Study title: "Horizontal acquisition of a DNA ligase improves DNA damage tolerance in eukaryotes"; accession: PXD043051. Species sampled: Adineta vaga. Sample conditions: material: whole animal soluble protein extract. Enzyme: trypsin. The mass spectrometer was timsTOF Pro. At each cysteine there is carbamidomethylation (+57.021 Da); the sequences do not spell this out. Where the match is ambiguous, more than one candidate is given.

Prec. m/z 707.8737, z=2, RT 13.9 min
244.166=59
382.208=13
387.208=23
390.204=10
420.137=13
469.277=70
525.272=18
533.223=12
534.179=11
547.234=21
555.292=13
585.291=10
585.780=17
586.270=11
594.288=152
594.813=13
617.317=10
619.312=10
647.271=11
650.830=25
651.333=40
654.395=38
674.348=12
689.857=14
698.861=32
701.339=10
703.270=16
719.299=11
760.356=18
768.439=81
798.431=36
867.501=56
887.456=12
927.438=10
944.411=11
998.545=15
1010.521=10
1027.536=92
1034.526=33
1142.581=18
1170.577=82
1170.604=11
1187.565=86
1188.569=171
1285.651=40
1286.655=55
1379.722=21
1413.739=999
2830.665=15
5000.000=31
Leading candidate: SNKSSIGNVFHPK
Estimated probability: 0.90
Modified residues: none
Mass error: -2.6 ppm
Intensity explained: 8%
Backbone bonds with an ion: 6 of 12
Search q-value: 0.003
Observed mass: 1413.733 Da
Fragment matches: 244.166 y2+; 617.317 b6+; 674.348 b7+; 698.861 prec-H2O++; 798.431 y7+; 887.456 b9+; 998.545 y9+; 1034.526 b10+